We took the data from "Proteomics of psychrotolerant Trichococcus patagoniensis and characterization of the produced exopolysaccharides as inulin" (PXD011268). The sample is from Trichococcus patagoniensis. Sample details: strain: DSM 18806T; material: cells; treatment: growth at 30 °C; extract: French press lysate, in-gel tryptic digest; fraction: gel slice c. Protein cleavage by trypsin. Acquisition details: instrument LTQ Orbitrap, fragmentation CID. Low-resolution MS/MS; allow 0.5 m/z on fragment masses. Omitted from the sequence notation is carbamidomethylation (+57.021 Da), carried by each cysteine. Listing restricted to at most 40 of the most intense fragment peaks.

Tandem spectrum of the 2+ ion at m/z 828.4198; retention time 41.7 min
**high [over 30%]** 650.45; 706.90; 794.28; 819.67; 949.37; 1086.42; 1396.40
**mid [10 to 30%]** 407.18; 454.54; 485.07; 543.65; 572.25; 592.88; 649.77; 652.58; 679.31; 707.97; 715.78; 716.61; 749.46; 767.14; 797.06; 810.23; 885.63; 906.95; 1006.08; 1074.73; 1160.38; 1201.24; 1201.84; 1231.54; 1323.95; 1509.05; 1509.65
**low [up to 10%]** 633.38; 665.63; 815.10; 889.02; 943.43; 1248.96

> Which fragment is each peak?
mz,ion
407.18,y3
543.65,y9++
650.45,y5
665.63,y11++
706.90,b6
707.97,b6 M+1
749.46,y6
794.28,b7
819.67,prec-H2O++
949.37,y8
1086.42,y9
1201.24,y10
1231.54,b11-H2O
1396.40,b12
1509.65,b13

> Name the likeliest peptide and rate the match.
[Gln->pyro-Glu]-QITEDHSLVNEFIK (0.99)

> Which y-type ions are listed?
y3, y5, y6, y8, y9, y10 and y11.

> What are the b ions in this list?
b6, b7, b12 and b13.